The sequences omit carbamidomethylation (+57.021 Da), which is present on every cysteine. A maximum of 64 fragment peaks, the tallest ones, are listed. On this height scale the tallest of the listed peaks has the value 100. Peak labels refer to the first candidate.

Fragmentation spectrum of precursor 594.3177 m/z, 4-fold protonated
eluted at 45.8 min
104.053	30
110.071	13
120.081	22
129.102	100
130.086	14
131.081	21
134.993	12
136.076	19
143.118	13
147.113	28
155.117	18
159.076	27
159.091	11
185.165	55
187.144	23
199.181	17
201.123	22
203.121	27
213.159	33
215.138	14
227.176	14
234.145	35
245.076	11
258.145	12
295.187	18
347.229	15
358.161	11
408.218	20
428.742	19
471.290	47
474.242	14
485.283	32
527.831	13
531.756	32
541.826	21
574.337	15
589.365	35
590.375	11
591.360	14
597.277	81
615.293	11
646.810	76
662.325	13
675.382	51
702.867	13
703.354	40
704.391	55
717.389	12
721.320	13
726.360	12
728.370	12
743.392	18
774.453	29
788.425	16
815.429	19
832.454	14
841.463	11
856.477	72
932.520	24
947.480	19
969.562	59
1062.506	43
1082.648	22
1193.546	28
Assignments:
147.113,y1+
234.145,y2+
347.229,y3+
589.365,y5+
295.187,y5++
704.391,y6+
832.454,y7+
947.480,y8+
474.242,y8++
1062.506,y9+
531.756,y9++
1193.546,y10+
597.277,y10++
646.810,y11++
703.354,y12++
856.477,b7+
428.742,b7++
969.562,b8+
485.283,b8++
1082.648,b9+
541.826,b9++
591.360,b10++
743.392,b19+++
129.102,y1-H2O+
130.086,y1-NH3+
815.429,y7-NH3+
408.218,y7-NH3++
185.165,internal-LV-CO
199.181,internal-IL-CO
201.123,internal-LS
213.159,internal-LV
227.176,internal-IL
245.076,internal-ED
358.161,internal-LED
104.053,imm(M)
Top candidate: IKKLEDEILVMDDQN(deam)NKLSK, good
Share of listed intensity explained: 68% | Bonds covered: 12 of 19 | Neutral mass: 2373.242 Da | Order not shown by the fragments: I1-E7, N16-K17

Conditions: The material is from Homo sapiens. Tissue homogenised in OFFGel buffer (urea, thiourea, DTT); 2 mg protein OFFGel fractionated (pH 3-10, 12 fractions); acetone precipitation, reduction, alkylation, trypsin digestion, stage-tip cleanup; 120 min acetonitrile gradient on Q Exactive, DDA. Sample conditions: run type: fraction series; material: ureter tissue; clinical group: healthy; extract: whole tissue protein extract, OFFGel isoelectric focusing prefractionation, tryptic digest; method: Q Exactive, 120 min reversed-phase gradient, DDA; fraction: OFFGel fraction 9. Protein cleavage by trypsin. Fragmentation = HCD.